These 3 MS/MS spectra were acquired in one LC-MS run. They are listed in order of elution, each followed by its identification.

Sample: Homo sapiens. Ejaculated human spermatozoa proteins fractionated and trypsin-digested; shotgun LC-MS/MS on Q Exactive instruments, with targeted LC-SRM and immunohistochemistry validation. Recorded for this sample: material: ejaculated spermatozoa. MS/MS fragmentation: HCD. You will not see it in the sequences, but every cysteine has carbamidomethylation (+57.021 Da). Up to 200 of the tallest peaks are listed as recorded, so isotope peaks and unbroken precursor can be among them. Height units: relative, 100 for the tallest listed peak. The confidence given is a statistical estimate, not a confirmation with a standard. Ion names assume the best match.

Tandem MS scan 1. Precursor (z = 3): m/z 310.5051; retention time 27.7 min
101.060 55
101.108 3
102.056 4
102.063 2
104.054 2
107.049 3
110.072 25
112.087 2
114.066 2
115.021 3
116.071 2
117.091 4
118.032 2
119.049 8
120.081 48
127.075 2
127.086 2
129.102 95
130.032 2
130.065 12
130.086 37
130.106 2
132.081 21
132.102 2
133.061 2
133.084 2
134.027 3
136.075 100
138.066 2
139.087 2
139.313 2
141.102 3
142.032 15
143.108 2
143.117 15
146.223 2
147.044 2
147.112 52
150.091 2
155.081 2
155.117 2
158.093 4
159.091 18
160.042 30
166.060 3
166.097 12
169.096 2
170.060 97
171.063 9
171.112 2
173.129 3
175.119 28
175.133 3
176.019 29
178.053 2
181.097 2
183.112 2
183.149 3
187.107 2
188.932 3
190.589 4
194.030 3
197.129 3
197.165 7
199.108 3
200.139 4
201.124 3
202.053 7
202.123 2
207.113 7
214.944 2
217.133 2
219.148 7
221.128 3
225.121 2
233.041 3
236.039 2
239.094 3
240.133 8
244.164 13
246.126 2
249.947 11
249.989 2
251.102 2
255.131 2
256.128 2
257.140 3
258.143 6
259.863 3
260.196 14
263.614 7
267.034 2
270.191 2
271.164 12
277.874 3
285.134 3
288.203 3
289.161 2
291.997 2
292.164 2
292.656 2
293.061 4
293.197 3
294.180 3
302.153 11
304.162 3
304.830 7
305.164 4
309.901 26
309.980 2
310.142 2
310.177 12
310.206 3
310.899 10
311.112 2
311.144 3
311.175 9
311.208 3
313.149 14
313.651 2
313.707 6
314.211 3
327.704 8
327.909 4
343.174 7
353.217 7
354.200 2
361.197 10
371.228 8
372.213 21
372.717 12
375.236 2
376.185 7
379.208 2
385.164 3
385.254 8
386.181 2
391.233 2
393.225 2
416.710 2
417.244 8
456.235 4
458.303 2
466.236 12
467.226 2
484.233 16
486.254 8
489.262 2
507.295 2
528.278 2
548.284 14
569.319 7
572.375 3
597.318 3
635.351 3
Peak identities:
y1: 175.119
y2: 288.203
y3: 385.254
y6(2+): 372.213
y1-17: 158.093
y2-18: 270.191
p-17(3+): 304.830
imm. R-17: 112.087
imm. W: 159.091
p-17(3+) 13C: 305.164
y6(2+) 13C: 372.717
Possible peptides:
#1 WCVVPLR, fairly confident, 85%
#2 anything else, doubtful, 15%
Monoisotopic mass: 928.4953 Da; Error: -2.0 ppm

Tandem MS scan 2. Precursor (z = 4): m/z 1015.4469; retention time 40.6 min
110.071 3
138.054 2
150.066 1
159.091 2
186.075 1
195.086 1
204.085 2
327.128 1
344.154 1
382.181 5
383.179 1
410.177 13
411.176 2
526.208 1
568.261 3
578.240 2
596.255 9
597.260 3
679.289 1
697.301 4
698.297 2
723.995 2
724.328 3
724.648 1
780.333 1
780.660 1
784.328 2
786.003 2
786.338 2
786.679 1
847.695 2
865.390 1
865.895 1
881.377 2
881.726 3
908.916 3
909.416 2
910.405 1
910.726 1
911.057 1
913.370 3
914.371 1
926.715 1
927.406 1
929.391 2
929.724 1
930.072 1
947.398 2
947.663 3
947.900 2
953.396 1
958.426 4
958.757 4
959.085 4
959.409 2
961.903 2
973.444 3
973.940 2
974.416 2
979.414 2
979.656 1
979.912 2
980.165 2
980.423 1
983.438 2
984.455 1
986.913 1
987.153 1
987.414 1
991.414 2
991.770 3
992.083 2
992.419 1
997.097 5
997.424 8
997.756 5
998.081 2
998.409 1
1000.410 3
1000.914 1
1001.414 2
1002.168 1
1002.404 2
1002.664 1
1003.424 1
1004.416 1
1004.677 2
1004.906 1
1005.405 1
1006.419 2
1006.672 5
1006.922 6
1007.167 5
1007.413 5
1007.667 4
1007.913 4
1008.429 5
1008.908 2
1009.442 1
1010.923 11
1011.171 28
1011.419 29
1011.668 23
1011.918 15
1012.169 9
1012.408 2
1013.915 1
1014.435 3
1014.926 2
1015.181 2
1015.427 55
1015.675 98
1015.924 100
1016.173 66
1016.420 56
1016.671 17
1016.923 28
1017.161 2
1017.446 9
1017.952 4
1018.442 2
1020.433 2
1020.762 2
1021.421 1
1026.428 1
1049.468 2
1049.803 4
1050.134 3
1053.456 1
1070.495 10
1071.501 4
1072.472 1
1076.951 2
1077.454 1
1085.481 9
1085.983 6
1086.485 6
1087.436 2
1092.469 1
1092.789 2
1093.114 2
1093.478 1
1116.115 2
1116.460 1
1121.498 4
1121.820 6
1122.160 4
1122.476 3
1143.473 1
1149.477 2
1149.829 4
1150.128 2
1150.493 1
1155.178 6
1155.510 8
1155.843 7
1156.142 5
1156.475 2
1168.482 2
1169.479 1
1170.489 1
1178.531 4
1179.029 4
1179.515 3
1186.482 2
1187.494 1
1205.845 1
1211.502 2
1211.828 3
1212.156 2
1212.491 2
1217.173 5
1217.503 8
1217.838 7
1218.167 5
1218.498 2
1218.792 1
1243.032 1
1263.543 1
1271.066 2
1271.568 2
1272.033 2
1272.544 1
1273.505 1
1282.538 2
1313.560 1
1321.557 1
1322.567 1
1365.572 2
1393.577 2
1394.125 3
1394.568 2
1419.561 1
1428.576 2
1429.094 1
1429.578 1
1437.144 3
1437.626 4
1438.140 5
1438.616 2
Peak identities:
y3: 344.154
y11: 1070.495
y17(2+): 865.390
y18(2+): 908.916
y19(2+): 973.444
y21(2+): 1085.481
y21(3+): 723.995
y22(2+): 1178.531
y24(2+): 1271.066
y25(3+): 881.377
y26(3+): 910.405
y28(2+): 1437.144
y28(3+): 958.426
y31(3+): 1049.468
y32(3+): 1092.469
y33(3+): 1121.498
y34(3+): 1155.178
b5: 410.177
b6: 596.255
b7: 697.301
b8: 784.328
b9: 913.370
b10: 1000.410
b11: 1087.436
b28(2+): 1437.626
b29(3+): 997.097
y3-17: 327.128
y11-17: 1053.456
y20-17(2+): 1008.429
y21-17(2+): 1076.951
b6-18: 578.240
b7-18: 679.289
b12-18: 1168.482
a5: 382.181
a6: 568.261
p-18(4+): 1010.923
p-17(4+): 1011.171
int(GH): 195.086
int(WHS): 411.176
imm. H: 110.071
imm. W: 159.091
b6 13C: 597.260
y21(3+) 13C: 724.328
y17(2+) 13C: 865.895
y18(2+) 13C: 909.416
b9 13C: 914.371
y28(3+) 13C: 958.757
y28(3+) 13C2: 959.085
y19(2+) 13C: 973.940
b29(3+) 13C: 997.424
b29(3+) 13C2: 997.756
b10 13C: 1001.414
p-17(4+) 13C: 1011.419
p-17(4+) 13C2: 1011.668
p-17(4+) 13C3: 1011.918
y31(3+) 13C: 1049.803
y31(3+) 13C2: 1050.134
y11 13C: 1071.501
y21-17(2+) 13C: 1077.454
y21(2+) 13C: 1085.983
y21(2+) 13C2: 1086.485
y34(3+) 13C: 1155.510
y34(3+) 13C2: 1155.843
b12-18 13C: 1169.479
b12-18 13C2: 1170.489
y22(2+) 13C: 1179.029
y24(2+) 13C: 1271.568
b28(2+) 13C: 1438.140
Possible peptides:
#1 GSAGHWTSESSVSGSTGQWHSESGSFRPDSPGSGNARPNN, fairly confident, 90%
Monoisotopic mass: 4057.7560 Da; Error: +0.6 ppm; From protein: Fibrinogen alpha chain (FGA, P02671)

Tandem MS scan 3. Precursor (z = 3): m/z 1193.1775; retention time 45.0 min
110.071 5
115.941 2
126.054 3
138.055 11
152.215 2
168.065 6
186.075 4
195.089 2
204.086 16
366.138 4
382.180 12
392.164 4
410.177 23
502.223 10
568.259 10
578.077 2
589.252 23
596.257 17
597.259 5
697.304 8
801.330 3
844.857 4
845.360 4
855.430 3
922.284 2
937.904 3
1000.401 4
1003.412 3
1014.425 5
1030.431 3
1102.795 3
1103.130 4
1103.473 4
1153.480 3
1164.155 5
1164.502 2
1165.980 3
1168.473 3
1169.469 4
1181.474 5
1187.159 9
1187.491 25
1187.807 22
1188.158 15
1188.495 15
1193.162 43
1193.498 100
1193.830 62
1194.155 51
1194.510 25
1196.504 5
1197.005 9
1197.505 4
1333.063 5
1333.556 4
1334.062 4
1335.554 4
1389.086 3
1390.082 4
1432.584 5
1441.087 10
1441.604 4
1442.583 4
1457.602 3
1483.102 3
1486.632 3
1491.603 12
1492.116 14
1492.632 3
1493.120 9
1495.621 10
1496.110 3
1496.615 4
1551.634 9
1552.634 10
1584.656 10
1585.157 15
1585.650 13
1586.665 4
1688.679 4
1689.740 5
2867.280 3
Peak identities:
y6: 502.223
y7: 589.252
y9: 801.330
y14: 1335.554
y16: 1551.634
y17: 1688.679
y17(2+): 844.857
y18(2+): 937.904
y20(2+): 1030.431
y24(2+): 1196.504
y27(2+): 1333.063
y29(2+): 1441.087
y30(2+): 1491.603
y31(2+): 1584.656
b5: 410.177
b6: 596.257
b7: 697.304
b10: 1000.401
b27(2+): 1389.086
y29-17(2+): 1432.584
y30-17(2+): 1483.102
b5-18: 392.164
b12-18: 1168.473
b29-17(2+): 1486.632
a5: 382.180
a6: 568.259
p-18(3+): 1187.159
p-17(3+): 1187.491
p(3+): 1193.162
imm. H: 110.071
b6 13C: 597.259
y17(2+) 13C: 845.360
p(3+) 13C: 1193.498
p(3+) 13C2: 1193.830
p(3+) 13C3: 1194.155
y24(2+) 13C: 1197.005
y24(2+) 13C2: 1197.505
y27(2+) 13C: 1333.556
y27(2+) 13C2: 1334.062
y30(2+) 13C: 1492.116
y16 13C: 1552.634
y31(2+) 13C: 1585.157
y31(2+) 13C2: 1585.650
Possible peptides:
#1 GSAGHWTSESSVSGSTGQWHSESGSFRPDSPGSGNA, fairly confident, 90%
Monoisotopic mass: 3576.5163 Da; Error: -1.6 ppm; From protein: Fibrinogen alpha chain (FGA, P02671)